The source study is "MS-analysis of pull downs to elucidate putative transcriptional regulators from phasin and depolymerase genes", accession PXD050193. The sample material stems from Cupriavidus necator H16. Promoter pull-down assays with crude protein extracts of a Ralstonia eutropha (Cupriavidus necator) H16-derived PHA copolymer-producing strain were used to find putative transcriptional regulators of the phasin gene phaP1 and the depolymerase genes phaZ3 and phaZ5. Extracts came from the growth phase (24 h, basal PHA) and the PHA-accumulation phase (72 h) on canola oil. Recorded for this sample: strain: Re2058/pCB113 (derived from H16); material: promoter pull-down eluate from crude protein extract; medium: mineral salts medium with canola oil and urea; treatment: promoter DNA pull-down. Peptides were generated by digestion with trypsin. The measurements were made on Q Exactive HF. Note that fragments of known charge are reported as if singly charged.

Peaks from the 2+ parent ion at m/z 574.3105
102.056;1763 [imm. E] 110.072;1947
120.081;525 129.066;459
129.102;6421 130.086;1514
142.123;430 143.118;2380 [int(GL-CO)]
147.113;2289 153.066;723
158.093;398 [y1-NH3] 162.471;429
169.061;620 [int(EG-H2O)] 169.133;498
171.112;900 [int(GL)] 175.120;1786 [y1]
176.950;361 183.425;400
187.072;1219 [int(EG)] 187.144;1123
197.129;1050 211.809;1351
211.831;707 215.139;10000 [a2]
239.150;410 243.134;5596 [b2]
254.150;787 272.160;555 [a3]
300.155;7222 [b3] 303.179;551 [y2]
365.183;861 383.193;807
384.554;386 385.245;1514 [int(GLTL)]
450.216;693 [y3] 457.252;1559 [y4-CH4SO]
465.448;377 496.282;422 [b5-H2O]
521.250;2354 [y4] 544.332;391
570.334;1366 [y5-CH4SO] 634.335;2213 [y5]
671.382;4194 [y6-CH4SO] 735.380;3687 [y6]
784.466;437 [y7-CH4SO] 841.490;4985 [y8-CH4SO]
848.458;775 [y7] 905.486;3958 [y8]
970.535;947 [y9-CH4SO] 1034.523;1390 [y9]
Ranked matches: {"IEGLTLAM(ox)QR": "confident, 99%"}
Formula: C48H86N14O16S
Theoretical neutral mass: 1146.6067 Da
Error: -0.2 ppm
Bond coverage: 9 of 9
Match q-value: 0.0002
Neutral mass: 1146.606 Da